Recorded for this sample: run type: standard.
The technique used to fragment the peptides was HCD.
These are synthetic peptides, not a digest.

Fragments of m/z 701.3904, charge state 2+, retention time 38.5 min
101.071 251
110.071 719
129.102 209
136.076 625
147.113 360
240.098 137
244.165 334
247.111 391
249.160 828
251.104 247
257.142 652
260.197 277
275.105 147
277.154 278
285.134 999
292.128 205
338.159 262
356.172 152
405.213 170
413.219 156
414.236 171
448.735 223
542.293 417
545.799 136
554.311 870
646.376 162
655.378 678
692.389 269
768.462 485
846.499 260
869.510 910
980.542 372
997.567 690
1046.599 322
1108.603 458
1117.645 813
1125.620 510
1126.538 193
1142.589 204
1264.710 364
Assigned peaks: y1 +K = 147.113 | y2 +L = 260.197 | y6 = 646.376 | y8 +SI = 846.499 | y10 +TV = 1046.599 | y11 +A = 1117.645 | y12 +F = 1264.710 | b2 +HF = 285.134 | b3 +A = 356.172 | b11 = 1142.589 | y1-H2O = 129.102 | b3-H2O = 338.159 | b8-H2O++ = 413.219 | b9-H2O++ = 448.735 | a2 = 257.142 | prec-H2O++ = 692.389 | imm H = 110.071
Possible identities:
1. HFATVSISAVELK, high, 99%
Modifications: none
Theoretical neutral mass: 1400.7664 Da
Precursor error: -0.1 ppm
Observed mass: 1400.766 Da